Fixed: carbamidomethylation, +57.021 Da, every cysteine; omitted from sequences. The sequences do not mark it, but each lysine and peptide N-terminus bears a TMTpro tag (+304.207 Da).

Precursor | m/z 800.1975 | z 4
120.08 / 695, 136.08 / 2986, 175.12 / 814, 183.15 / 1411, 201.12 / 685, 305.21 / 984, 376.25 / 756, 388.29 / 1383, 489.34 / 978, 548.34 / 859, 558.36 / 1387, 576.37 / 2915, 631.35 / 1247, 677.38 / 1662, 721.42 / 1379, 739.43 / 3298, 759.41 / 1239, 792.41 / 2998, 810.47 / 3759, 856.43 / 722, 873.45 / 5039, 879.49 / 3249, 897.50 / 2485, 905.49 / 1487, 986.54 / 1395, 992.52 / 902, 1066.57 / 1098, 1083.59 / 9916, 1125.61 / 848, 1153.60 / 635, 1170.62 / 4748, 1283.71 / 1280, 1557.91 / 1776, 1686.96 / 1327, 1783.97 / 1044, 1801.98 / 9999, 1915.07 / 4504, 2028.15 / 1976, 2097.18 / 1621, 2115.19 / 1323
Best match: ALSYASLDKEDLLSPINQNTLQR (99%)
Calculated mass: 3196.7589 Da | Mass error: +0.6 ppm | Matched intensity: 93% | Bond coverage: 18 of 22 | Measured neutral mass: 3196.761 Da
Marked peaks: 136.08 -> imm(Y) | 175.12 -> y1 | 201.12 -> internal LS | 305.21 -> whole tag | 376.25 -> b1 | 489.34 -> b2 | 548.34 -> internal DK | 558.36 -> b3-18 | 576.37 -> b3 | 631.35 -> y5 | 677.38 -> internal DKE | 721.42 -> b4-18 | 739.43 -> b4 | 759.41 -> y6 | 792.41 -> internal DKED | 810.47 -> b5 | 856.43 -> y7-17 | 873.45 -> y7 | 879.49 -> b6-18 | 897.50 -> b6 | 986.54 -> y8 | 1066.57 -> y9-17 | 1083.59 -> y9 | 1125.61 -> b8 | 1153.60 -> y10-17 | 1170.62 -> y10 | 1283.71 -> y11 | 1557.91 -> b9 | 1686.96 -> b10 | 1783.97 -> b11-18 | 1801.98 -> b11 | 1915.07 -> b12 | 2028.15 -> b13 | 2097.18 -> b14-18 | 2115.19 -> b14

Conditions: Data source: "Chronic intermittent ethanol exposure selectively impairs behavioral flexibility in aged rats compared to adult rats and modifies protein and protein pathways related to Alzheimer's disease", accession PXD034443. Species: Rattus norvegicus. Sample conditions: material: hippocampus; time: young adult (8 weeks old at start); tmt mix: ethanol gavage and water gavage rats; fraction: 9. The proteins had been digested by trypsin. The spectra were recorded on Q Exactive HF.